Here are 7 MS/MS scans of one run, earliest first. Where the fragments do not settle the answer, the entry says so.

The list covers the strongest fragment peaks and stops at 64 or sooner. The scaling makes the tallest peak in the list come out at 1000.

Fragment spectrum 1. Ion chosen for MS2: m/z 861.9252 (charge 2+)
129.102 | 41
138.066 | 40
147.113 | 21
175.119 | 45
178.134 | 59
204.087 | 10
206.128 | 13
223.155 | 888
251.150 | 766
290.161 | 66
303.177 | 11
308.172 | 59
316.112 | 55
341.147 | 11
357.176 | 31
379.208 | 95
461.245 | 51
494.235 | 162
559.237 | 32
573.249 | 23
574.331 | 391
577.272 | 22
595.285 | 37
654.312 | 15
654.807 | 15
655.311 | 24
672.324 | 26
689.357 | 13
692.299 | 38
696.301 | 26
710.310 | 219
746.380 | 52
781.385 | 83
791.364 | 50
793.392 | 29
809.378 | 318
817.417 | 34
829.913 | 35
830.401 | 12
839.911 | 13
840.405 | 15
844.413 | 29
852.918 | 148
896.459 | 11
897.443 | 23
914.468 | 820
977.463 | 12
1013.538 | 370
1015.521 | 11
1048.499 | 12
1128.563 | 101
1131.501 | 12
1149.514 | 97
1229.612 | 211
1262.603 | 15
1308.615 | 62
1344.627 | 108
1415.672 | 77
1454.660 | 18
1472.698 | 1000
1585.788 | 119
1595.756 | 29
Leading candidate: unidentified

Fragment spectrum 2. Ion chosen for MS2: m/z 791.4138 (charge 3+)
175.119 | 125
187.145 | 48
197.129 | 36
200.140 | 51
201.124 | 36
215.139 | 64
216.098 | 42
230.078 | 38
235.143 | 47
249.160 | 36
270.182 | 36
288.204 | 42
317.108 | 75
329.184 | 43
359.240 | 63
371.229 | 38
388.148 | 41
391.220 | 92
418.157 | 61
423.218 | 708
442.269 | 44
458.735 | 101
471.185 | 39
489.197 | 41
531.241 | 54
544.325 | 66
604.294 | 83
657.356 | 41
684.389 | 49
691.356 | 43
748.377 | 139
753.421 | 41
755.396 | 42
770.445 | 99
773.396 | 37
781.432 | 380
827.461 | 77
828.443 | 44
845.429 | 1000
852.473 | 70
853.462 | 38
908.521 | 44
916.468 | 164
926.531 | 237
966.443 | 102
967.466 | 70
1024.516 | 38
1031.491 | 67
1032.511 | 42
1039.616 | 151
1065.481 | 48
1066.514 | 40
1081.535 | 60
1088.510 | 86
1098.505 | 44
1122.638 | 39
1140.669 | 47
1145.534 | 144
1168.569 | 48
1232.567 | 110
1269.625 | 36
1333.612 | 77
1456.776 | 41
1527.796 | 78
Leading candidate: AKEINTIGVLTSGGDAPGM(ox)NAAIR, firm
Marked peaks: 175.119 is y1, 288.204 is y2, 359.240 is y3, 544.325 is y5, 691.356 is y6, 748.377 is y7, 845.429 is y8, 423.218 is y8++, 916.468 is y9, 458.735 is y9++, 1031.491 is y10, 1088.510 is y11, 1145.534 is y12, 1232.567 is y13, 1333.612 is y14, 773.396 is y16++, 200.140 is b2, 329.184 is b3, 442.269 is b4, 657.356 is b6, 770.445 is b7, 827.461 is b8, 926.531 is b9, 1039.616 is b10, 1140.669 is b11, 1456.776 is b15, 1527.796 is b16, 781.432 is y8-CH4SO, 391.220 is y8-CH4SO++, 852.473 is y9-CH4SO, 1024.516 is y11-CH4SO, 1081.535 is y12-CH4SO, 1168.569 is y13-CH4SO, 1269.625 is y14-CH4SO, 753.421 is b7-NH3, 908.521 is b9-H2O, 755.396 is b16-H2O++, 187.145 is int. TI-CO, 197.129 is int. TI-H2O, 215.139 is int. TI, 216.098 is int. NT, 230.078 is int. GGD, 270.182 is int. IGV, 317.108 is int. SGGD, 371.229 is int. KEI

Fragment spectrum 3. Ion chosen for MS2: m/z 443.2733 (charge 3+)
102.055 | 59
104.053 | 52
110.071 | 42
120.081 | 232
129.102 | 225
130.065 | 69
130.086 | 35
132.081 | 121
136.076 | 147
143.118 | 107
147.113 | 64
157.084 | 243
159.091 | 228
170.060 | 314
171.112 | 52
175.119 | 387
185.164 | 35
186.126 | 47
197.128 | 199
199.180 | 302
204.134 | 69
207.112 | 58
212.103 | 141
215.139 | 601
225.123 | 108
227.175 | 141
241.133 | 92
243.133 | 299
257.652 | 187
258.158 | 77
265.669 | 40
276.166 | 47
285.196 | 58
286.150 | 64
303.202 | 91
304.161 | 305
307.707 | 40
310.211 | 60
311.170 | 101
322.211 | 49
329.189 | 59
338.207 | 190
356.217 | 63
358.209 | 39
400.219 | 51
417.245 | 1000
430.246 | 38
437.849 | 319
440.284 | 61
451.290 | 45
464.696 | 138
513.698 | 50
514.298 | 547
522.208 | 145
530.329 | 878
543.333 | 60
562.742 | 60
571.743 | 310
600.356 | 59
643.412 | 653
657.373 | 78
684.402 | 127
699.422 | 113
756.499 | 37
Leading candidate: MKLGIVGLPNVGK isolated at M+2, firm
Marked peaks: 147.113 is y1, 204.134 is y2, 303.202 is y3, 417.245 is y4, 514.298 is y5, 257.652 is y5++, 684.402 is y7, 430.246 is b4, 543.333 is b5, 699.422 is b7, 129.102 is y1-H2O, 130.086 is y1-NH3, 400.219 is y4-NH3, 207.112 is b4-NH3++, 311.170 is int. PNV, 104.053 is Imm-M

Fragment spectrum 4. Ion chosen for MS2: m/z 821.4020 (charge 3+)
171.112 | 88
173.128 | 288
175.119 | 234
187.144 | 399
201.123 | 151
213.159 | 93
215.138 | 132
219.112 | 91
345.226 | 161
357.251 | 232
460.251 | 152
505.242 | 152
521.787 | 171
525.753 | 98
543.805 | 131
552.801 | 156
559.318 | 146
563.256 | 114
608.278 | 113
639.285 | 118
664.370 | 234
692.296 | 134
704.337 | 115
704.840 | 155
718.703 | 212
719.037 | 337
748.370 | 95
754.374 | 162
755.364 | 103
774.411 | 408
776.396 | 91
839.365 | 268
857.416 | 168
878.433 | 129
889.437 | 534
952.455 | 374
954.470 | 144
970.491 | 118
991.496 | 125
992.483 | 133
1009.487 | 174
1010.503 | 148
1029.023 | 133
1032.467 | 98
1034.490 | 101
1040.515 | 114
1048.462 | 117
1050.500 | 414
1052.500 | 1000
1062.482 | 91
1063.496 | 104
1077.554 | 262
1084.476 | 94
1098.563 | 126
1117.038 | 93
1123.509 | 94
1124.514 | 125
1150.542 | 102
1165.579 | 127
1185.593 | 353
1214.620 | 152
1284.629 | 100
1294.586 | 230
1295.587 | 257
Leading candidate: TIGMDKIFYQNSGTEANEAMIK isolated at M+1, speculative or TIGMDKIFYQN(deam)SGTEANEAMIK, speculative
Marked peaks, taking the likeliest candidate: 776.396 is y7, 1063.496 is y10, 1150.542 is y11, 215.138 is b2, 889.437 is b8-NH3, 1052.500 is b9-NH3, 187.144 is a2

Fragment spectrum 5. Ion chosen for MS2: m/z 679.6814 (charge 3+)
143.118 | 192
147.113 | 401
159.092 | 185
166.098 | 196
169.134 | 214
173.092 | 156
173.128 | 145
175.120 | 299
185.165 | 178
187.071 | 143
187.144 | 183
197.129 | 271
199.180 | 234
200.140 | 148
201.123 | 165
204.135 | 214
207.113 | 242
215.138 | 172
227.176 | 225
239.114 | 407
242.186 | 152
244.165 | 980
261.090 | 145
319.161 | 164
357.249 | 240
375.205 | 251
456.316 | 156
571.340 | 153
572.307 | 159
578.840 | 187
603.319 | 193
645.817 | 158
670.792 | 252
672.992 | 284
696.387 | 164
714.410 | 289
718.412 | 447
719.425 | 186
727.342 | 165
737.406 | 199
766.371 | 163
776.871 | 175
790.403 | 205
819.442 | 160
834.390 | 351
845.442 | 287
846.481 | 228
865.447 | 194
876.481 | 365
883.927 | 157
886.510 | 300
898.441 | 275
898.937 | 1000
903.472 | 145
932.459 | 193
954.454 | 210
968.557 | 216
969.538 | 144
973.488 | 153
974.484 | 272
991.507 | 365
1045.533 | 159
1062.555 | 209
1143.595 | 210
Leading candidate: LKEIETMEADGTFDVLPK isolated at M+1, firm
Marked peaks: 147.113 is y1, 244.165 is y2, 357.249 is y3, 456.316 is y4, 571.340 is y5, 718.412 is y6, 876.481 is y8, 991.507 is y9, 1062.555 is y10, 776.871 is y14++, 242.186 is b2, 714.410 is b6, 845.442 is b7, 974.484 is b8, 1045.533 is b9, 973.488 is y9-H2O, 696.387 is b6-H2O

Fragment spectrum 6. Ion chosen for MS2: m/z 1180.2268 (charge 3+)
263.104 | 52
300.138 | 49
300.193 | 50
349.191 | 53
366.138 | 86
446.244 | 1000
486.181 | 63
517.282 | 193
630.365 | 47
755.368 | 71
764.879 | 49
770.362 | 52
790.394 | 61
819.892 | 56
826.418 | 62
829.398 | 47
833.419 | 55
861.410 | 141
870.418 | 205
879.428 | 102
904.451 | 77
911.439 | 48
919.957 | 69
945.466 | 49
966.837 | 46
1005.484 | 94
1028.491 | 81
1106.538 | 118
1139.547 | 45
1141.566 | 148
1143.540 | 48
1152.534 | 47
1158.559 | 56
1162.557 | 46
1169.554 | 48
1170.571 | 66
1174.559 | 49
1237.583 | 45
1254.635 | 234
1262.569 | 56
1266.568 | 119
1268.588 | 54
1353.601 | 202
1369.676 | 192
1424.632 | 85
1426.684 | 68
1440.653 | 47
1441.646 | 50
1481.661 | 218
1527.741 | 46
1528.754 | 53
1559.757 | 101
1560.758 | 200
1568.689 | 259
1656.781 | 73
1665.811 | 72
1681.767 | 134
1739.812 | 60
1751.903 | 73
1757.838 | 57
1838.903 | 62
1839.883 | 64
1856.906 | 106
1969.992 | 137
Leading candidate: TVVFNTNHDILDGTETVISGASC(cam)TTNC(cam)LAPMAK isolated at M+1, firm
Marked peaks: 349.191 is y3, 446.244 is y4, 517.282 is y5, 630.365 is y6, 790.394 is y7, 904.451 is y8, 1005.484 is y9, 1106.538 is y10, 1266.568 is y11, 1353.601 is y12, 1424.632 is y13, 1481.661 is y14, 1568.689 is y15, 1681.767 is y16, 300.193 is b3, 1028.491 is b9, 1141.566 is b10, 1254.635 is b11, 1369.676 is b12, 1426.684 is b13, 1527.741 is b14, 1656.781 is b15, 1757.838 is b16, 879.428 is b16++, 1856.906 is b17, 1969.992 is b18, 755.368 is b14-H2O++, 819.892 is b15-H2O++, 1739.812 is b16-H2O, 870.418 is b16-H2O++, 1838.903 is b17-H2O, 1839.883 is b17-NH3, 919.957 is b17-H2O++, 300.138 is int. APM, 1528.754 is b14 iso1

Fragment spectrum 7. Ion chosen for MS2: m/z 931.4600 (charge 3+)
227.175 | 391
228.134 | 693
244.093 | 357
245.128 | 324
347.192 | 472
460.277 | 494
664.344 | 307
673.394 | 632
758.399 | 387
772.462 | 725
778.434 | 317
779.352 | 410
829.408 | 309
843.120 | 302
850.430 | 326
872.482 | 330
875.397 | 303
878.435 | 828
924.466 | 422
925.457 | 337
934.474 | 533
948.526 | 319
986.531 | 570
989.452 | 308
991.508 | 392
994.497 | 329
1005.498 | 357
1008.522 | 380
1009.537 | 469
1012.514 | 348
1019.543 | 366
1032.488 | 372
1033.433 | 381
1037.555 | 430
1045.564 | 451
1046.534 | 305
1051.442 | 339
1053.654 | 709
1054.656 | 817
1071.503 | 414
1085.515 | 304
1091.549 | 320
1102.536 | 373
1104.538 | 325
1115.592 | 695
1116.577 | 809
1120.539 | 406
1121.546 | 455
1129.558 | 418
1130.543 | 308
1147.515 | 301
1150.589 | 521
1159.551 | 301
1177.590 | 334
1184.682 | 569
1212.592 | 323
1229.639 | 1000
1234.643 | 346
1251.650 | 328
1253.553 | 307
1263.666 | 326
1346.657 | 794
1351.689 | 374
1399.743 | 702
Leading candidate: ASMPGM(ox)MDTILN(deam)LGLNEDVVNVLAEK isolated at M+1, speculative or ASMPGMM(ox)DTILNLGLNEDVVNVLAEK isolated at M+2, speculative or ASMP(ox)GMMDTILNLGLNEDVVNVLAEK isolated at M+2, speculative or ASMPGM(ox)MDTILNLGLNEDVVNVLAEK isolated at M+2, speculative
Marked peaks, taking the likeliest candidate: 347.192 is y3, 460.277 is y4, 673.394 is y6, 772.462 is y7, 1115.592 is y10, 1229.639 is y11, 1399.743 is y13, 1251.650 is y23++, 878.435 is y24+++, 1051.442 is b10, 1212.592 is y11-NH3, 1033.433 is b10-H2O, 925.457 is precursor-NH3+++

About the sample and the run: Digestion enzyme: trypsin.